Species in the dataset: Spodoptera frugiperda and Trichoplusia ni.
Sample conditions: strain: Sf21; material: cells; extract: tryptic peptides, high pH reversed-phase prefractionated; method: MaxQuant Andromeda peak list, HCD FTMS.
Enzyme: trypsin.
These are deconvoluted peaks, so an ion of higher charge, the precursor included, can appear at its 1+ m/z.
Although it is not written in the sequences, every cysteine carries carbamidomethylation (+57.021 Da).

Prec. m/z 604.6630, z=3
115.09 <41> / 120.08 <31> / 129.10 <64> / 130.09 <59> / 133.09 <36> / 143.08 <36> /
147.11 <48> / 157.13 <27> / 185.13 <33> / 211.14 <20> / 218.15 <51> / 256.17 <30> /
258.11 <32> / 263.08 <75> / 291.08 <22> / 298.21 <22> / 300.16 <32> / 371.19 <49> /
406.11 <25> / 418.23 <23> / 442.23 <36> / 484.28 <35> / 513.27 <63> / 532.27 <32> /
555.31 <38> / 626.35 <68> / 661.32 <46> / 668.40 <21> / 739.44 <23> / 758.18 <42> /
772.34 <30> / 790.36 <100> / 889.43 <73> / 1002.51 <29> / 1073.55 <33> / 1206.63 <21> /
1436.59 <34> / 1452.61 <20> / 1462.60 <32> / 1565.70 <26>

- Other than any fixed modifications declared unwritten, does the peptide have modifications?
  Nope.

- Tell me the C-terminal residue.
  Lysine, symbol K.

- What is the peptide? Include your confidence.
  AAIADAIIALVEENAEAK
Certainty: very high, 99%

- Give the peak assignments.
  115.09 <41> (a2+) / 120.08 <31> (unassigned) / 129.10 <64> (y1-H2O+) / 130.09 <59> (y1-NH3+) / 133.09 <36> (unassigned) / 143.08 <36> (b2+) /
147.11 <48> (y1+) / 157.13 <27> (int. AI-CO) / 185.13 <33> (int. AI) / 211.14 <20> (unassigned) / 218.15 <51> (y2+) / 256.17 <30> (b3+) /
258.11 <32> (int. ADA) / 263.08 <75> (unassigned) / 291.08 <22> (unassigned) / 298.21 <22> (int. AII) / 300.16 <32> (int. IAD) / 371.19 <49> (int. AIAD) /
406.11 <25> (unassigned) / 418.23 <23> (y4+) / 442.23 <36> (b5+) / 484.28 <35> (unassigned) / 513.27 <63> (b6+) / 532.27 <32> (y5+) /
555.31 <38> (unassigned) / 626.35 <68> (b7+) / 661.32 <46> (y6+) / 668.40 <21> (unassigned) / 739.44 <23> (b8+) / 758.18 <42> (unassigned) /
772.34 <30> (y7-H2O+) / 790.36 <100> (y7+) / 889.43 <73> (y8+) / 1002.51 <29> (y9+) / 1073.55 <33> (y10+) / 1206.63 <21> (unassigned) /
1436.59 <34> (unassigned) / 1452.61 <20> (unassigned) / 1462.60 <32> (unassigned) / 1565.70 <26> (unassigned)

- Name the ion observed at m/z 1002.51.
  m/z 1002.51: y9+, the last 9 residues (LVEENAEAK), charge 1+.

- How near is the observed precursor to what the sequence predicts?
  The theoretical m/z is 604.6632, which gives an error of -0.3 ppm.